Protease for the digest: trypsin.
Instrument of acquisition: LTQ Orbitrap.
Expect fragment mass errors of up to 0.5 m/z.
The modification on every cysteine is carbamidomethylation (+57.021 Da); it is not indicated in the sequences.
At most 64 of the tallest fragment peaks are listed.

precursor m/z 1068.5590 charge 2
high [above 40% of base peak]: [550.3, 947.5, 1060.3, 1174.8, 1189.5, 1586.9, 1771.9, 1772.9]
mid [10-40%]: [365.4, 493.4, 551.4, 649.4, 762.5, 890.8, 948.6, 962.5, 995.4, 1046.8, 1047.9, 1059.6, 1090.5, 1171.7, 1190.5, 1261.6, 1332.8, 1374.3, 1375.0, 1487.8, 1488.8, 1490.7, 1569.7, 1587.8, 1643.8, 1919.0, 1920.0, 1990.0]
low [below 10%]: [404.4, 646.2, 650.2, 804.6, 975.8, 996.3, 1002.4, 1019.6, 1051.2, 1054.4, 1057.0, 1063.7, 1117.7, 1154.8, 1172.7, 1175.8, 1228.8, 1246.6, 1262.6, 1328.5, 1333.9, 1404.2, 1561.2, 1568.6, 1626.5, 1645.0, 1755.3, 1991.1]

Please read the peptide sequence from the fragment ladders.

Precursor record: m/z 1068.5590 | charge 2+ | neutral mass 2135.103 Da.

The y series goes from the C-terminus, and its starting value is water plus a proton (19.018):
y? 365.4: +346.4 = a gap (could be C(+57.02) + W, in either order)
y? 493.4: +128.0 = K/Q
y? 550.3: +56.9 = G
y? 649.4: +99.1 = V
y? 762.5: +113.1 = L/I
y? 947.5: +185.0 = a gap (could be A + N, or G + K/Q, in either order)
y? 1117.7: +170.2 = a gap (could be A + V, or G + L/I, in either order)
y? 1174.8: +57.1 = G
y? 1261.6: +86.8 = S
y? 1332.8: +71.2 = A
From the last y ion to the whole peptide (MH+): 803.3 = a gap, left open

b ions, from the N-terminus, starting at a proton (1.007):
b? 646.2: +645.2 = a gap, left open
b? 804.6: +158.4 = a gap (could be A + S, or G + T, in either order)
b? 962.5: +157.9 = a gap (could be A + S, or G + T, in either order)
b? 1019.6: +57.1 = G
b? 1090.5: +70.9 = A
b? 1189.5: +99.0 = V
b? 1246.6: +57.1 = G
b? 1487.8: +241.2 = a gap (could be K/Q + L/I, in either order)
b? 1586.9: +99.1 = V
b? 1643.8: +56.9 = G
b? 1771.9: +128.1 = K/Q
b? 1919.0: +147.1 = F
b? 1990.0: +71.0 = A
Final b -> MH+ less water: 128.1 = K/Q

b 1246.6 plus y 762.5 differs from the neutral mass plus two protons by 128.0 = K/Q

Combined: <645.2><158.4>ASGAVG(K/Q)LVG(K/Q)FA(K/Q). These steps give only the mass of each gap. L = Leu or Ile.

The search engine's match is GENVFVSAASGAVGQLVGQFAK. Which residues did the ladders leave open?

645.2: GENVFV, 645.312 by calculation
158.4: SA, 158.069 by calculation
Total: 2135.101 Da calculated, 2135.103 Da from the precursor.

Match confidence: secure
Fragment matches:
y3	365.4
y4	493.4
y5	550.3
y5 M+1	551.4
b6	646.2
y6	649.4
y6 M+1	650.2
y7	762.5
b8	804.6
y9	947.5
y9 M+1	948.6
b10	962.5
y20(2+)	975.8
b11-NH3	1002.4
b11	1019.6
parent-H2O(2+)	1059.6
b12	1090.5
y11	1117.7
b13-H2O	1171.7
b13-H2O M+1	1172.7
y12	1174.8
y12 M+1	1175.8
b13	1189.5
b13 M+1	1190.5
b14-H2O	1228.8
b14	1246.6
y13	1261.6
y13 M+1	1262.6
y14	1332.8
y14 M+1	1333.9
b16	1487.8
b16 M+1	1488.8
b17	1586.9
b17 M+1	1587.8
b18	1643.8
b18 M+1	1645.0
b19	1771.9
b19 M+1	1772.9
b20	1919.0
b20 M+1	1920.0
b21	1990.0
b21 M+1	1991.1